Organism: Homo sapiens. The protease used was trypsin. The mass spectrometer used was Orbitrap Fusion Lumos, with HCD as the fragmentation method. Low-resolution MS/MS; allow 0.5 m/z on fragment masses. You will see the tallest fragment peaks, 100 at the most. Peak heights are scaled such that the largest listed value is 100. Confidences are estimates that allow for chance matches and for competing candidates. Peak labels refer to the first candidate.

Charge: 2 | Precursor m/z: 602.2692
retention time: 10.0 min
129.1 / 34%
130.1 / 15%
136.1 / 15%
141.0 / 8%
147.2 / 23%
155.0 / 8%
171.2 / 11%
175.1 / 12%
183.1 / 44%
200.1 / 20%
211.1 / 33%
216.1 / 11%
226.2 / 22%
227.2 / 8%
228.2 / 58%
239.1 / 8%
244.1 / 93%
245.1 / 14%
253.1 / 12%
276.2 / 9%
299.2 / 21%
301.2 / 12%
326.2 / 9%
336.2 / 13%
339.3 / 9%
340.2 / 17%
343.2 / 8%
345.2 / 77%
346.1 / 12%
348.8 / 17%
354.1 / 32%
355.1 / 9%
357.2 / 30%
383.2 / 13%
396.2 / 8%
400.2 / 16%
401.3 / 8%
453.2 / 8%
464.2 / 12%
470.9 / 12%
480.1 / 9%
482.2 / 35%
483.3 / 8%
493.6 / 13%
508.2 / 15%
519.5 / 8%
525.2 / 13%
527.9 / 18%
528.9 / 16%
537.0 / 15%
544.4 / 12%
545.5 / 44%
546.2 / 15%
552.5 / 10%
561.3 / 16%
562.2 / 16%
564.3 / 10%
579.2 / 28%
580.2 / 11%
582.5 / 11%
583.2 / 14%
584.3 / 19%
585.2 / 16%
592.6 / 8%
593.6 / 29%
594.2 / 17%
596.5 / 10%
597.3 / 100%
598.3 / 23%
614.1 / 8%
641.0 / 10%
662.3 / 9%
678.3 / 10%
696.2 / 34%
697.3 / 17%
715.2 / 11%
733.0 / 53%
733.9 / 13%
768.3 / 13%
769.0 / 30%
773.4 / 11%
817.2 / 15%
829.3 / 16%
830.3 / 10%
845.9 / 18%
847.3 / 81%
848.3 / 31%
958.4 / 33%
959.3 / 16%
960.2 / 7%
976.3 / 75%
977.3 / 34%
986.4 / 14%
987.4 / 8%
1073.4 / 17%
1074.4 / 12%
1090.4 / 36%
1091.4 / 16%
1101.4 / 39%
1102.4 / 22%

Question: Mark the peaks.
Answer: {"y5": 597.3, "y2": 244.1, "y7": 847.3, "y3": 345.2, "y8": 976.3, "b2": 228.2, "y9": 1090.4, "y4": 482.2, "y6": 696.2, "y1-H2O": 129.1, "y8 iso1": 977.3, "b2-NH3": 211.1, "y7 iso1": 848.3, "b3": 357.2, "y5-H2O or a5": 579.2, "y5 iso1": 598.3, "y1": 147.2, "y2-H2O": 226.2, "y5++": 299.2, "a2": 200.1, "y6 iso1": 697.3, "y6++": 348.8, "y9-NH3": 1073.4, "y9 iso1": 1091.4, "y7-H2O": 829.3, "b4": 508.2, "y9-NH3 iso1": 1074.4, "y4-H2O": 464.2, "a4": 480.1, "y4 iso1": 483.3}

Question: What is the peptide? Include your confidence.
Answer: LNEC(triox)VDHTPK (confidence 90%)